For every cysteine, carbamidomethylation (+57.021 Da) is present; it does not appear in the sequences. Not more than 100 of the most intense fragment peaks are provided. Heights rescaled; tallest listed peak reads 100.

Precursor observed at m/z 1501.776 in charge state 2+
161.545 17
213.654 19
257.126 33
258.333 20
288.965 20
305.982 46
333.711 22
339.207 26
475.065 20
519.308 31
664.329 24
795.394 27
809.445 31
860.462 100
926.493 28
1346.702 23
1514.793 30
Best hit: LTQQPQIISFAGGM(+15.99)PAPELFPVEEMKK
Reliability: toss-up, 60%
Not ruled out: none close
Ions assigned: 664.329 = y5+; 860.462 = y7+; 1346.702 = y11+; 1514.793 = y13+; 809.445 = b7+; 257.126 = int. QQ

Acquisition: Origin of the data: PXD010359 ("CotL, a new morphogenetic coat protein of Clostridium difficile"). Sample from Clostridioides difficile 630. The protease here was trypsin. The measurements used Q Exactive HF as the mass spectrometer and HCD for fragmentation.